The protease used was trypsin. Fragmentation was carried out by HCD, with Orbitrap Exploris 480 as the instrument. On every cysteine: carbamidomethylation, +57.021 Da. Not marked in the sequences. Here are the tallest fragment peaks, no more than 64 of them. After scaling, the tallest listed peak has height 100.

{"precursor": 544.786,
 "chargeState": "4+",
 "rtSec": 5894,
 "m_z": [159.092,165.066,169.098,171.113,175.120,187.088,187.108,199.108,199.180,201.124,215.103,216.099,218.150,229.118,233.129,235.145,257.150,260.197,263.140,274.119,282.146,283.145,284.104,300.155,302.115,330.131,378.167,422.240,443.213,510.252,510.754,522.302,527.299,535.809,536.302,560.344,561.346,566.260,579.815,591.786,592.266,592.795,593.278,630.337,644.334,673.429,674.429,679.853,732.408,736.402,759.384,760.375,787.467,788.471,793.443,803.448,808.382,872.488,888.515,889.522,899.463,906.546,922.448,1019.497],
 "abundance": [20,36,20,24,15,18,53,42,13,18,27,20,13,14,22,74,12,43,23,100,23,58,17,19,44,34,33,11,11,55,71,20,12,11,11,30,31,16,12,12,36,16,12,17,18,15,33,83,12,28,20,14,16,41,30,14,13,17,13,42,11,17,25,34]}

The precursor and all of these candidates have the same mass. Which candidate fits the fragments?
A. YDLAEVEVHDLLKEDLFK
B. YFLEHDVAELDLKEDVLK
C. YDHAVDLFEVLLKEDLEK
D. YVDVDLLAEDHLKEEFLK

Candidate D. The counts of b and y ions that match are 2 for A, 1 for B, 0 for C and 12 for D.

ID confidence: 0.99
Annotation: {"235.145": "a2", "260.197": "y2", "263.140": "b2", "330.131": "DVD internal", "378.167": "b3", "443.213": "DVDL internal", "522.302": "y8^2", "536.302": "y4", "579.815": "y9^2", "592.266": "b5", "644.334": "y10^2", "679.853": "y11^2", "736.402": "y12^2", "793.443": "y6", "888.515": "y7-18", "906.546": "y7"}